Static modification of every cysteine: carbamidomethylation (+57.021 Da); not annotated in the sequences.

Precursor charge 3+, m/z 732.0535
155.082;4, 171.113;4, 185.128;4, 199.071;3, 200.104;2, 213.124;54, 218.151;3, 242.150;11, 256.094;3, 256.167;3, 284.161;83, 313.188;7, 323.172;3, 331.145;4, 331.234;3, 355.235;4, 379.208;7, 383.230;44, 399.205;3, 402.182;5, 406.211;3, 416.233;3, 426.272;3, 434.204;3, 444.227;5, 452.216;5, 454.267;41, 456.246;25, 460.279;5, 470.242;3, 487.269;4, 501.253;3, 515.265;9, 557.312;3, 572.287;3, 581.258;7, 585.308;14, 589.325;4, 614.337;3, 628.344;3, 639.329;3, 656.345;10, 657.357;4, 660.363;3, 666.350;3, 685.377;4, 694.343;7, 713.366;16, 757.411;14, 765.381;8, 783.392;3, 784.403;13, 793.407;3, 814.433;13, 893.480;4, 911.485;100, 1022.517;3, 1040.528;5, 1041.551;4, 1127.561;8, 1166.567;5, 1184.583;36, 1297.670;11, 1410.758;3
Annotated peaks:
218.151: y2 +AK
331.234: y3 +L
460.279: y4 +E
589.325: y5 +E
660.363: y6 +A
757.411: y7 +P
379.208: y7^2
814.433: y8 +G
911.485: y9 +P
456.246: y9^2
1040.528: y10 +E
1127.561: y11 +S
1184.583: y12 +G
1297.670: y13 +I
1410.758: y14 +L
213.124: b2 +[Acetyl]-AV
284.161: b3 +A
383.230: b4 +V
454.267: b5 +A
585.308: b6 +M
656.345: b7 +A
713.366: b8 +G
784.403: b9 +A
399.205: y8-17^2
893.480: y9-18
1022.517: y10-18
1166.567: y12-18
185.128: a2
256.167: a3
355.235: a4
426.272: a5
557.312: a6
685.377: a8
155.082: internal PG
171.113: internal VA
200.104: internal AGA
242.150: internal AVA
313.188: internal AGAL
323.172: internal PGPA
331.145: internal AMAG
452.216: internal PGPAE
581.258: internal PGPAEE
Call: [Acetyl]-AVAVAMAGALIGSEPGPAEELAK (99%)
Intensity explained: 87%
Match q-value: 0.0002
Protein: ATP-dependent RNA helicase DHX8 (DHX8, Q14562)
Location: 2-24
Protein's organism: Homo sapiens
Precursor neutral mass: 2193.139 Da
Order taken from the database: A1-V2, A22-K23

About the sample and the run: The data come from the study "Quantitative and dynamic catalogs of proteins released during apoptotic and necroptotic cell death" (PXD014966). organism=Homo sapiens. Sample details: time: 7 h; method: label-free. Peptides were produced with trypsin as the protease. Dissociation method: HCD.